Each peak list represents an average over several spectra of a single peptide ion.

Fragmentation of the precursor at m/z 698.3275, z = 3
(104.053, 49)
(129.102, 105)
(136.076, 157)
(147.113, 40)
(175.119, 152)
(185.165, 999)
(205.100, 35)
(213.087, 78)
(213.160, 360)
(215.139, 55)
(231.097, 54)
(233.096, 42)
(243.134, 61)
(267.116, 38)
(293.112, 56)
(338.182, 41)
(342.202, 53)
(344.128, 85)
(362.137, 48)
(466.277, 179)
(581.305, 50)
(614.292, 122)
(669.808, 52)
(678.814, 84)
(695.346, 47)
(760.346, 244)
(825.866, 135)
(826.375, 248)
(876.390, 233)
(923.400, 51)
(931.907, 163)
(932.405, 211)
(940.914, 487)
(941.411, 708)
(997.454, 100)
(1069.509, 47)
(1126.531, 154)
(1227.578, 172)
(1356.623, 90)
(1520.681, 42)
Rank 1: VIETMYETGKDMNDKYR
Certainty: 99%
Molecular formula: C89H141N23O31S2 | Calculated monoisotopic mass: 2091.9605 Da | Cleavages seen: 15 of 16 | Species: Escherichia coli
Identified fragments:
175.119 → y1
338.182 → y2
466.277 → y3
581.305 → y4
695.346 → y5
941.411 → y7
1069.509 → y8
1126.531 → y9
1227.578 → y10
614.292 → y10++
1356.623 → y11
678.814 → y11++
760.346 → y12++
825.866 → y13++
876.390 → y14++
940.914 → y15++
997.454 → y16++
213.160 → b2
342.202 → b3
923.400 → y7-H2O
669.808 → y11-H2O++
931.907 → y15-H2O++
932.405 → y15-NH3++
185.165 → a2
205.100 → internal TM-CO
213.087 → internal ET-H2O
215.139 → internal IE-CO
231.097 → internal ET
233.096 → internal TM
243.134 → internal IE
293.112 → internal YE
344.128 → internal ETM-H2O
362.137 → internal ETM
104.053 → immonium M
136.076 → immonium Y
826.375 → y13++ M+1

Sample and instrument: This sample is of Escherichia coli origin. The fragments were produced by HCD.